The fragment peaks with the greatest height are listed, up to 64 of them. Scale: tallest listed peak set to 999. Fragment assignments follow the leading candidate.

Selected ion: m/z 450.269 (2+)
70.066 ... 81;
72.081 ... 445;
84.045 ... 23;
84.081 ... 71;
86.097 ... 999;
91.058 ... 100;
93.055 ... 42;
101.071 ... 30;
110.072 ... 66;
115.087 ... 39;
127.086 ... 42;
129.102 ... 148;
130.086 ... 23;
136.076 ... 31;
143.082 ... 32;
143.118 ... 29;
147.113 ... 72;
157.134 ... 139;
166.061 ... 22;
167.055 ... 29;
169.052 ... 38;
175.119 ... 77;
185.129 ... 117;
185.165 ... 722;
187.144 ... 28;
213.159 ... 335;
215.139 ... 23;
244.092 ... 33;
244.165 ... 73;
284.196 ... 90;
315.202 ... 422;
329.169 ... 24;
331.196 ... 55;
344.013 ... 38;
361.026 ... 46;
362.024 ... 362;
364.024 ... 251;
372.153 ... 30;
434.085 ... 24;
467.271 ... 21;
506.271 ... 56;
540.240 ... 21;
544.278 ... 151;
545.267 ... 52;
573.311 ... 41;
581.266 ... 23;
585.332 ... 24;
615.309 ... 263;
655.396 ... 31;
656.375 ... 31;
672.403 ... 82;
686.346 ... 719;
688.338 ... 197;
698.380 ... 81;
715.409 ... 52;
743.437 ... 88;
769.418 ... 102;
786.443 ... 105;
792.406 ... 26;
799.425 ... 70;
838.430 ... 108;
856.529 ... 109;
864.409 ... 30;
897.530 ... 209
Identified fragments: y1 +K 147.113, y2 +P 244.165, y3 +S 331.196, y6 +K(carb)NV 715.409, y7 +A 786.443, b2 +IA 185.129, b6 656.375, y1-H2O 129.102, y1-NH3 130.086, y6-NH3 698.380, y7-NH3 769.418, a2 157.134, imm. P 70.066, imm. V 72.081, imm. K-NH3 84.081, imm. L/I 86.097
Interpretation: IAK(carb)NVSPK
Confidence in the match: 65%
Could also be: something unlisted, 35%

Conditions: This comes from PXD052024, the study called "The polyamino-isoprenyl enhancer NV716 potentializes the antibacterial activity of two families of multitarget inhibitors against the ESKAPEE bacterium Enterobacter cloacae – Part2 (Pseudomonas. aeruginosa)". Biological source: Pseudomonas aeruginosa BWHPSA046. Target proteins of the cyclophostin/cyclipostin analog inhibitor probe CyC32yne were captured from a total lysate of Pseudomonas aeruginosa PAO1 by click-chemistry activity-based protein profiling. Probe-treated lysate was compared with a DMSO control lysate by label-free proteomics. Digestion was done with trypsin. MS used: Q Exactive Plus. The software merged each recognised isotope cluster into one peak at charge 1.